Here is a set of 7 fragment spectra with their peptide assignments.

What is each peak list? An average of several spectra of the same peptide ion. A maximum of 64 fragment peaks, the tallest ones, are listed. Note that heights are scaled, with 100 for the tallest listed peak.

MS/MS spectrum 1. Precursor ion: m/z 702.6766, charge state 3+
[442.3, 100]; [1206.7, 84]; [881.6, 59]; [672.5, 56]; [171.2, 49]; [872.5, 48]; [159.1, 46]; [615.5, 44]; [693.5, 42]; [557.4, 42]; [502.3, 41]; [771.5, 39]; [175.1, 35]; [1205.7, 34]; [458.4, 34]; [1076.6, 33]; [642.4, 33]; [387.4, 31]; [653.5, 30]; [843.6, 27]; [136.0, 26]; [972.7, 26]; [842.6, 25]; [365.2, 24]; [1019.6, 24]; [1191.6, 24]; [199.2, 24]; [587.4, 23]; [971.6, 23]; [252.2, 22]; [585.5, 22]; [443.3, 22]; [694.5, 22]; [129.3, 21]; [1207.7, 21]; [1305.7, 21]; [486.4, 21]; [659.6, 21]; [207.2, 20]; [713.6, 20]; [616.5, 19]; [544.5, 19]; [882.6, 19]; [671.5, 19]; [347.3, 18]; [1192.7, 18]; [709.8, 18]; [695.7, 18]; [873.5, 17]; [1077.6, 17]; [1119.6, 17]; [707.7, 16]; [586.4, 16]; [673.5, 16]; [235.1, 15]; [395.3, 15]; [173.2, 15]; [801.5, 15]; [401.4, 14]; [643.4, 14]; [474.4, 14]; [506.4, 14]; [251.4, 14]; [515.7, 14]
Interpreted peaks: 175.1 -> y(1) +R, 442.3 -> y(4) +GPL, 557.4 -> y(5) +D, 672.5 -> y(6) +D, 771.5 -> y(7) +V, 872.5 -> y(8) +T, 1019.6 -> y(9) +F, 1076.6 -> y(10) +G, 1191.6 -> y(11) +N[+0.9840], 1305.7 -> y(12) +N, 653.5 -> y(12)^2+, 252.2 -> b(2) +HN, 365.2 -> b(3) +I, 502.3 -> b(4) +H, 615.5 -> b(5) +L, 801.5 -> b(6) +W, 401.4 -> b(6)^2+, 458.4 -> b(7)^2+ +N, 544.5 -> b(9)^2+ +N[+0.9840]G, 235.1 -> b(2)-NH3, 347.3 -> b(3)-H2O, 659.6 -> b(11)-H2O^2+, 587.4 -> a(5) or y(11)-H2O^2+, 159.1 -> immonium W, 443.3 -> y(4) isotope, 616.5 -> b(5) isotope, 673.5 -> y(6) isotope, 873.5 -> y(8) isotope, 1077.6 -> y(10) isotope, 1192.7 -> y(11) isotope
ID: HNIHLWNN[+0.9840]GFTVDDGPLR (strong)
PTMs: deamidation on N8 | Elemental formula: C94H136N28O28 | Monoisotopic mass: 2105.0079 Da

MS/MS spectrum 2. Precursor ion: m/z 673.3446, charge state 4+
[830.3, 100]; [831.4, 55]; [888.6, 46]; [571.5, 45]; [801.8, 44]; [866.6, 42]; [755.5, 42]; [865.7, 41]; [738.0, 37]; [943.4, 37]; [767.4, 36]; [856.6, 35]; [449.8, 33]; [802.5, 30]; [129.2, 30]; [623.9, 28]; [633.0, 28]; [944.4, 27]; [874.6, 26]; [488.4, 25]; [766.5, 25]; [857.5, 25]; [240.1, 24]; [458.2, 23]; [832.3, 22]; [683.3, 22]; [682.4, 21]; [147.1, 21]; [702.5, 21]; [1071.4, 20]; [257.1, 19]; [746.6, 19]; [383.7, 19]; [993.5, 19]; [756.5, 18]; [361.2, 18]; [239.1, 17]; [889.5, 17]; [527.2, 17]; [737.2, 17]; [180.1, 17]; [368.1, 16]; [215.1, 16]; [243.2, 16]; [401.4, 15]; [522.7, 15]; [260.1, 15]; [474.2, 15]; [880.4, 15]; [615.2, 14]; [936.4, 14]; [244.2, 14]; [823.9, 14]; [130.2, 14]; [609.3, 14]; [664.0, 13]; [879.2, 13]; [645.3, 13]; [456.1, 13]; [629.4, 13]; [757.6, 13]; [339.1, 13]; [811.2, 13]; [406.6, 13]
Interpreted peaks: 147.1 -> y(1) +K, 260.1 -> y(2) +L, 361.2 -> y(3) +T, 474.2 -> y(4) +L, 755.5 -> y(7) +PLA, 856.6 -> y(8) +T, 993.5 -> y(9) +H, 633.0 -> y(12)^2+ +EAA, 682.4 -> y(13)^2+ +V, 746.6 -> y(14)^2+ +Q, 874.6 -> y(16)^2+ +QQ, 645.3 -> b(6), 830.3 -> b(8) +NA, 943.4 -> b(9) +I, 1071.4 -> b(10) +Q, 129.2 -> y(1)-H2O, 243.2 -> y(2)-NH3, 756.5 -> y(7) isotope, 831.4 -> b(8) isotope, 944.4 -> b(9) isotope
ID: GM[+15.9949]SEHSNAIQQQVEAAHTPLALTLK (very strong)
PTMs: oxidation on M2 | Elemental formula: C114H188N34O39S | Monoisotopic mass: 2689.3494 Da

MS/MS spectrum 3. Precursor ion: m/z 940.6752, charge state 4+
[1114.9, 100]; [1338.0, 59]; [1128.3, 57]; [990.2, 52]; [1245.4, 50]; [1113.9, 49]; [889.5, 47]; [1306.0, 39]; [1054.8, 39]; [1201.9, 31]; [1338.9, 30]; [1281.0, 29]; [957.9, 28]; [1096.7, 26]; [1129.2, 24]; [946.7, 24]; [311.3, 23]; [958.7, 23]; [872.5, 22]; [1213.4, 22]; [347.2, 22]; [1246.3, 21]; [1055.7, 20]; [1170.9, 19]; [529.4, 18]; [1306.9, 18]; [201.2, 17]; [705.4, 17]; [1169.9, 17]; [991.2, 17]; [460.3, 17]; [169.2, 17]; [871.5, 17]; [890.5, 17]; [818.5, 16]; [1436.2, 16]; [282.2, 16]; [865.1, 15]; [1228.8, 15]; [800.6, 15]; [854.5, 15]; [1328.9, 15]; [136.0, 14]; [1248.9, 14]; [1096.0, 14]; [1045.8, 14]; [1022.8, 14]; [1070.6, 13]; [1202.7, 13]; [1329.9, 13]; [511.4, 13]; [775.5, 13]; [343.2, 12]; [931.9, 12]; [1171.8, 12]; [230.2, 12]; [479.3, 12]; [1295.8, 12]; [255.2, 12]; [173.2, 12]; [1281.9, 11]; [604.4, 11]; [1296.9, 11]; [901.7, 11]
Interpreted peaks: 347.2 -> y(3) +AEK, 460.3 -> y(4) +I, 604.4 -> y(6) +GS, 705.4 -> y(7) +T, 818.5 -> y(8) +L, 1070.6 -> y(10) +HD, 865.1 -> y(16)^2+, 946.7 -> y(17)^2+ +Y, 990.2 -> y(18)^2+ +S, 1054.8 -> y(19)^2+ +E, 1128.3 -> y(20)^2+ +F, 1201.9 -> y(21)^2+ +F, 1245.4 -> y(22)^2+ +S, 1281.0 -> y(23)^2+ +A, 1338.0 -> y(24)^2+ +N[+0.9840], 1436.2 -> y(26)^2+ +PV, 957.9 -> y(26)^3+, 201.2 -> b(2) +IS, 775.5 -> b(7), 889.5 -> b(8) +N, 1228.8 -> b(22)^2+, 282.2 -> b(3)-H2O, 173.2 -> a(2), 529.4 -> y(5)-H2O or b(5)-H2O, 800.6 -> y(15)^2+ or y(8)-H2O, 136.0 -> immonium Y, 890.5 -> b(8) isotope
ID: ISVC[+57.0215]SIDNPVN[+0.9840]ASFFESYESAHSM[+15.9949]HDLTGSIAEK (strong); else ISVC[+57.0215]SIDN[+0.9840]PVNASFFESYESAHSM[+15.9949]HDLTGSIAEK (very weak)
The peaks do not settle the modification site.
PTMs: carbamidomethylation on C4, deamidation on N11 and oxidation on M24 | Elemental formula: C161H243N41O59S2 | Monoisotopic mass: 3758.6716 Da

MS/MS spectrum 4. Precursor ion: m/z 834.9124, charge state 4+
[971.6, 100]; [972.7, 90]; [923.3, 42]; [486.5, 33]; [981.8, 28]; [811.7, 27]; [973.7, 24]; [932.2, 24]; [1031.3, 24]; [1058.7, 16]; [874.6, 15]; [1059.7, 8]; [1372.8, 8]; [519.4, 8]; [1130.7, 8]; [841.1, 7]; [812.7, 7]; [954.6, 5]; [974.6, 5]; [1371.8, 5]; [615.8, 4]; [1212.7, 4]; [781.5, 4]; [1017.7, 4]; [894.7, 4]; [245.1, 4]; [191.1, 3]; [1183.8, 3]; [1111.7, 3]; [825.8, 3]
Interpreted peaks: 519.4 -> y(5), 874.6 -> y(9), 971.6 -> y(10) +P, 486.5 -> y(10)^2+, 1058.7 -> y(11) +S, 894.7 -> b(8), 811.7 -> b(14)^2+, 932.2 -> b(17)^2+ +GPS, 981.8 -> b(18)^2+ +V, 1031.3 -> b(19)^2+ +V, 1183.8 -> b(22)^2+ +M[+15.9949]AS, 841.1 -> b(24)^3+ +PG, 245.1 -> y(2)-NH3, 954.6 -> y(10)-NH3, 1111.7 -> y(12)-H2O, 923.3 -> b(17)-H2O^2+, 1059.7 -> y(11) isotope
ID: HIESLNSIDNFHDVGPSVVM[+15.9949]ASPGGLQSGLSR (strong)
PTMs: oxidation on M20 | Elemental formula: C142H226N42O49S | Monoisotopic mass: 3335.6205 Da

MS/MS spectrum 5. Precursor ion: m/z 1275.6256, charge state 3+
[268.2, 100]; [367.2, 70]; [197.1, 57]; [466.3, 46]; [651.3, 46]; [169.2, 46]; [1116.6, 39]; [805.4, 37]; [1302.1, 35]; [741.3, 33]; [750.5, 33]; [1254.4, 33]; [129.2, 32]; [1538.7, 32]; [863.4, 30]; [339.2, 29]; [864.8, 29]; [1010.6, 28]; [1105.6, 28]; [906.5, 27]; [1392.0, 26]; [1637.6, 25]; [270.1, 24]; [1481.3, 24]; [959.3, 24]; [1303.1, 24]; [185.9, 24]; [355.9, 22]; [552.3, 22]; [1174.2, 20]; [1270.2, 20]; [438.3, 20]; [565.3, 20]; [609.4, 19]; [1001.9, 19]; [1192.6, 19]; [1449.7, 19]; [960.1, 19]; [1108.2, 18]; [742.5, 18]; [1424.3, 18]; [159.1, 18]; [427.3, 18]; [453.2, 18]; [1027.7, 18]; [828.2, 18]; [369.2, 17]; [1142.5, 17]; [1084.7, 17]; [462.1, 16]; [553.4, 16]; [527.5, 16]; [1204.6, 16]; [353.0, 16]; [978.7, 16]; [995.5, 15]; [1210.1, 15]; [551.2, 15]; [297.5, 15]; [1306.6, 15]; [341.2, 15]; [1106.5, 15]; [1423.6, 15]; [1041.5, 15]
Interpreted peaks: 462.1 -> y(4), 609.4 -> y(5) +M[+15.9949], 805.4 -> y(7) +PV, 906.5 -> y(8) +T, 1105.6 -> y(10) +AQ, 1204.6 -> y(11) +V, 1010.6 -> y(17)^2+, 1116.6 -> y(19)^2+ +PD, 1174.2 -> y(20)^2+ +N[+0.9840], 1424.3 -> y(25)^2+, 1538.7 -> y(27)^2+ +LD, 1637.6 -> y(29)^2+ +VV, 185.9 -> b(2) +GK, 453.2 -> b(5) +PVA, 552.3 -> b(6) +V, 651.3 -> b(7) +V, 750.5 -> b(8) +V, 863.4 -> b(9) +L, 978.7 -> b(10) +D, 129.2 -> y(1)-H2O, 1302.1 -> b(24)-H2O^2+ or y(23)^2+, 159.1 -> immonium W, 1106.5 -> y(10) isotope
ID: GKPVAVVVLDGWGEAN[+0.9840]PDQYNC[+57.0215]IHVAQTPVM[+15.9949]DSLK (strong); else GKPVAVVVLDGWGEANPDQ[+0.9840]YNC[+57.0215]IHVAQTPVM[+15.9949]DSLK (very weak)
The peaks do not settle the modification site.
PTMs: deamidation on N16, carbamidomethylation on C22 and oxidation on M31 | Elemental formula: C168H262N44O54S2 | Monoisotopic mass: 3823.8549 Da

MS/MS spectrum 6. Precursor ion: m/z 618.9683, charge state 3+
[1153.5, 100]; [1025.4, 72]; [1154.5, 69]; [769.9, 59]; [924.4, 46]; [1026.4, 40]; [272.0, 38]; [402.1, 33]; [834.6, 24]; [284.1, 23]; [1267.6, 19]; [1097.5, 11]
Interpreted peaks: 924.4 -> y(7), 1025.4 -> y(8) +T, 1153.5 -> y(10) +GA, 834.6 -> y(14)^2+, 272.0 -> a(3), 1026.4 -> y(8) isotope, 1154.5 -> y(10) isotope
ID: GELQ[+0.9840]C[+57.0215]IGATTLDEYRK (strong)
PTMs: deamidation on Q4 and carbamidomethylation on C5 | Elemental formula: C78H127N21O29S | Monoisotopic mass: 1853.8829 Da

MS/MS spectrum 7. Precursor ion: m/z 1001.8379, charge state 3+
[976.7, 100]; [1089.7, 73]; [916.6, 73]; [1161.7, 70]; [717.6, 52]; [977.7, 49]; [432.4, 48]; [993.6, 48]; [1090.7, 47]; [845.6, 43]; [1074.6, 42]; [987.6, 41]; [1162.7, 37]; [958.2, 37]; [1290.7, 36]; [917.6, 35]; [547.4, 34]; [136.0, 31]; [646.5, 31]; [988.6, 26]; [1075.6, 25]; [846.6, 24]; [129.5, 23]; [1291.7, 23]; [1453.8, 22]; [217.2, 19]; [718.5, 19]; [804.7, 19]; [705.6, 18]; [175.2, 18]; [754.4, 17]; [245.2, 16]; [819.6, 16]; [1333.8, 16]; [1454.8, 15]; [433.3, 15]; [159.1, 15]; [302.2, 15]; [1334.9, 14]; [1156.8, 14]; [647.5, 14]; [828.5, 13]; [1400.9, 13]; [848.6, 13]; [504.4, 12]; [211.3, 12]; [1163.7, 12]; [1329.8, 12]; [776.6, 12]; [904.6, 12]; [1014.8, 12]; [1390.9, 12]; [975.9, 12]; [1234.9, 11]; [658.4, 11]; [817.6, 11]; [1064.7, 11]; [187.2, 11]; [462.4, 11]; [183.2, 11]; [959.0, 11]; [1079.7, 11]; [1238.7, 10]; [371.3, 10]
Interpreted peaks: 175.2 -> y(1) +R, 432.4 -> y(4) +SAV, 547.4 -> y(5) +D, 646.5 -> y(6) +V, 717.6 -> y(7) +A, 845.6 -> y(8) +Q, 916.6 -> y(9) +A, 987.6 -> y(10) +A, 1074.6 -> y(11) +S, 1161.7 -> y(12) +S, 1290.7 -> y(13) +E, 1453.8 -> y(14) +Y, 958.2 -> y(18)^2+, 1014.8 -> y(19)^2+ +L, 705.6 -> b(7), 804.7 -> b(8) +V, 976.7 -> b(10) +GD, 1089.7 -> b(11) +L, 1333.8 -> b(13) +PF, 1390.9 -> b(14) +G, 828.5 -> y(8)-NH3, 462.4 -> b(5)-NH3, 848.6 -> b(16)-H2O^2+, 136.0 -> immonium Y, 433.3 -> y(4) isotope, 647.5 -> y(6) isotope, 718.5 -> y(7) isotope, 846.6 -> y(8) isotope, 917.6 -> y(9) isotope, 977.7 -> b(10) isotope, 988.6 -> y(10) isotope, 1075.6 -> y(11) isotope, 1090.7 -> b(11) isotope, 1162.7 -> y(12) isotope, 1291.7 -> y(13) isotope, 1334.9 -> b(13) isotope, 1454.8 -> y(14) isotope
ID: GAPRPLLVGDLPFGC[+57.0215]YESSAAQAVDSAVR (very strong)
PTMs: carbamidomethylation on C15 | Elemental formula: C131H207N37O42S | Monoisotopic mass: 3002.4920 Da

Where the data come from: The biological material was derived from Zea mays. Fragmentation used: HCD. Fragment masses are of low resolution, good to about 0.5 m/z.